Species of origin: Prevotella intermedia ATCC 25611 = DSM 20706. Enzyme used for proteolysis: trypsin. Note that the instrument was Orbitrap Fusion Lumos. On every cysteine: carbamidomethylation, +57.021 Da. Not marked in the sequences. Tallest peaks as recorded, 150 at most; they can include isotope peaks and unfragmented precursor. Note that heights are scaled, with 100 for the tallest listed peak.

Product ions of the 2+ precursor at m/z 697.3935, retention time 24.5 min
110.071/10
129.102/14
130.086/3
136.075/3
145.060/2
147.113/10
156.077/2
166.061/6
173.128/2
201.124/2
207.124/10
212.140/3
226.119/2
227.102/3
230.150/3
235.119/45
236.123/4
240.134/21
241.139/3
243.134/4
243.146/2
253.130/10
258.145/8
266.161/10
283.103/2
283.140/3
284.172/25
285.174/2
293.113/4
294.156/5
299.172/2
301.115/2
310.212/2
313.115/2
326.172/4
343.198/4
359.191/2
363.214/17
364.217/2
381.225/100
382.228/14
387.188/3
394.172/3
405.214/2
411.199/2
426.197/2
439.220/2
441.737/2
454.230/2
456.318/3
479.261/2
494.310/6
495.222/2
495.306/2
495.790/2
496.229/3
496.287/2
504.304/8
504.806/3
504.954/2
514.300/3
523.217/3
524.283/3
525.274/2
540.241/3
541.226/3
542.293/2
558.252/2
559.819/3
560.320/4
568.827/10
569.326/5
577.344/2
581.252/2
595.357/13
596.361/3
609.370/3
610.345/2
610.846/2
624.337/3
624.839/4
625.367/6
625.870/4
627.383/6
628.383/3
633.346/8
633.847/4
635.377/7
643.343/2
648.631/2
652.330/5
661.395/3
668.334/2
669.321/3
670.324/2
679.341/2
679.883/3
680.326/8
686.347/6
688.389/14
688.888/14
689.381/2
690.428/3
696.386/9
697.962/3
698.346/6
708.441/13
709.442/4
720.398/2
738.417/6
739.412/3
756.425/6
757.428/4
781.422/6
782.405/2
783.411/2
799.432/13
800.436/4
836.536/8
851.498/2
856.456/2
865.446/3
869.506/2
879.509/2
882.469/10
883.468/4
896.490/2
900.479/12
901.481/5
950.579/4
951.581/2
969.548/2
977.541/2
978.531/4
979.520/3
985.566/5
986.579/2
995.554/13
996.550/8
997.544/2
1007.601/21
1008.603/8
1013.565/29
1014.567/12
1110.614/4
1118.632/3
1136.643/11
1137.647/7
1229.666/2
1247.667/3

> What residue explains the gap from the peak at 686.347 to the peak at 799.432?
The gap is 113.085, which matches leucine or isoleucine (L/I), residue mass 113.084.

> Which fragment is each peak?
110.071 immonium H; 129.102 y1-H2O; 130.086 y1-NH3; 145.060 b2; 147.113 y1; 173.128 int SI-CO; 201.124 int SI; 207.124 int PH-CO; 230.150 a3; 235.119 int PH; 236.123 int PH M+1; 240.134 b3-H2O; 241.139 b3-H2O M+1; 243.134 int IE; 243.146 int NK; 258.145 b3; 266.161 y2-H2O; 283.103 int EGN-H2O; 284.172 y2; 285.174 y2 M+1; 301.115 int EGN; 359.191 a4; 363.214 y3-H2O; 364.217 y3-H2O M+1; 381.225 y3; 382.228 y3 M+1; 387.188 b4; 426.197 b5-H2O; 441.737 b9-H2O^2; 456.318 int KITI; 494.310 y4; 495.790 y9-NH3^2; 504.304 y9^2; 504.806 y9^2 M+1; 540.241 b6-H2O; 541.226 b6-NH3; 558.252 b6; 559.819 y10-H2O^2; 568.827 y10^2; 569.326 y10^2 M+1; 577.344 y5-H2O; 595.357 y5; 596.361 y5 M+1; 624.337 b12^2; 625.367 y11^2; 625.870 y11^2 M+1; 668.334 b7-H2O; 669.321 b7-NH3; 670.324 b7-NH3 M+1; 686.347 b7; 688.389 precursor-H2O^2; 688.888 precursor-NH3^2; 690.428 y6-H2O; 708.441 y6; 709.442 y6 M+1; 781.422 b8-H2O; 782.405 b8-NH3; 783.411 b8-NH3 M+1; 799.432 b8; 800.436 b8 M+1; 836.536 y7; 882.469 b9-H2O; 883.468 b9-H2O M+1; 900.479 b9; 901.481 b9 M+1; 950.579 y8; 951.581 y8 M+1; 985.566 a10; 995.554 b10-H2O; 996.550 b10-H2O M+1; 1007.601 y9; 1008.603 y9 M+1; 1013.565 b10; 1014.567 b10 M+1; 1110.614 b11; 1118.632 y10-H2O; 1136.643 y10; 1137.647 y10 M+1; 1229.666 b12-H2O; 1247.667 b12

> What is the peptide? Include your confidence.
GSIEGNKITIPHK
Conf.: near certain, 99%
Other possibilities: n/a

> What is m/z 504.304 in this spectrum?
Identity of m/z 504.304: y9^2 - the last 9 residues (GNKITIPHK), charge 2+.

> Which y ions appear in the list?
y1, y2, y3, y4, y5, y6, y7, y8, y9, y10 and y11.

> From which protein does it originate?
Lipocalin-like domain-containing protein (CLI71_06360, A0A2A6EFJ4), residues 99 to 111.